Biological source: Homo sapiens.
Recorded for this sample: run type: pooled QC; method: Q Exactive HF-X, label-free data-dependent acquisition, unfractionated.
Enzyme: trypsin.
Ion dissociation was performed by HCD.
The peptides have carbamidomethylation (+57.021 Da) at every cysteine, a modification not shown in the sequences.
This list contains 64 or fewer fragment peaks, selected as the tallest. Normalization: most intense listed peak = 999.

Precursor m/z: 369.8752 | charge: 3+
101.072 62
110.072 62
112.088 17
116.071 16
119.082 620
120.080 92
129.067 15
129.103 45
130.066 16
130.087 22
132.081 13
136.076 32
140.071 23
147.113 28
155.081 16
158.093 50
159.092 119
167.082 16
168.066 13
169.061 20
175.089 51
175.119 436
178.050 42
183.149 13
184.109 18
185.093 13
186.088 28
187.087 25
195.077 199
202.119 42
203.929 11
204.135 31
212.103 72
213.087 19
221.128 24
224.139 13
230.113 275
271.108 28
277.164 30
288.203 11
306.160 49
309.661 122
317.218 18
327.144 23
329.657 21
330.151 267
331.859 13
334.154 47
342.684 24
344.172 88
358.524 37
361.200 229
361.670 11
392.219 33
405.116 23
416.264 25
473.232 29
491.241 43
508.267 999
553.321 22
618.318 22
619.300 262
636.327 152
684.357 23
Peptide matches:
  NPLVMHQLR, confident
Modified residues: none
Chemical formula: C48H82N16O12S
Precursor error: +1.7 ppm
Bonds covered: 8 of 8
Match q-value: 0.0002
Precursor neutral mass: 1106.604 Da
Cleavage: one end was not made by the enzyme
Order not fixed by the main ion series: none
Annotated peaks: 175.12 [y1], 288.20 [y2], 416.26 [y3], 553.32 [y4], 277.16 [y4^2], 684.36 [y5], 342.68 [y5^2], 392.22 [y6^2], 331.86 [y8^3], 212.10 [b2], 158.09 [y1-NH3], 195.08 [b2-NH3], 184.11 [a2], 101.07 [imm. Q], 110.07 [imm. H], 112.09 [imm. R-NH3]